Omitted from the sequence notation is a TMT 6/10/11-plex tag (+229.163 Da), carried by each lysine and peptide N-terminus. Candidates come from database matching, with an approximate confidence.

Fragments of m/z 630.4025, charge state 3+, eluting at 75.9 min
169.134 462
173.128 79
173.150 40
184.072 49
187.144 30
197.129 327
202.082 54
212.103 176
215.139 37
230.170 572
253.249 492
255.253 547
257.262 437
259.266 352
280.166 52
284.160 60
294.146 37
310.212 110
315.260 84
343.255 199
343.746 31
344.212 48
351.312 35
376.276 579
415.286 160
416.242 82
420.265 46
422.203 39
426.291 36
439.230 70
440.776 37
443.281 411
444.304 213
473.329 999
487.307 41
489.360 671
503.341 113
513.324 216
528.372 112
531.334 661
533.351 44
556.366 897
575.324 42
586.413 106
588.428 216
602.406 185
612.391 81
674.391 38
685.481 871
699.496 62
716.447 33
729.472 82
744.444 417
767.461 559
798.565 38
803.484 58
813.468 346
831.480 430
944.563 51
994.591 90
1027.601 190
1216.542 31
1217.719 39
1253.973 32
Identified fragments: cleaved tag at 230.17; internal-VLP at 310.21; b(2)+ at 344.21; y(1)+ at 376.28; a(3)+ at 415.29; internal-PNIN at 439.23; b(3)+ at 443.28; y(2)+ at 473.33; a(4)+ at 528.37; b(4)+ at 556.37; y(3)+ at 586.41; y(4)+ at 699.50; b(6)+ at 767.46; y(5)+ at 798.57; b(8)+ at 994.59
Peptide call: GGVLPNINPVLLPK (0.99)
Chemical formula: C83[13C]8H155N19[15N]2O21; Monoisotopic mass: 1888.1915 Da; Explained intensity: 35%; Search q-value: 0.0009; Neutral mass: 1888.186 Da

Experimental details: Source species: Lathyrus oleraceus subsp. oleraceus. Experimental condition: material: seed protein isolate. Protein cleavage by trypsin. Acquisition instrument: Q Exactive.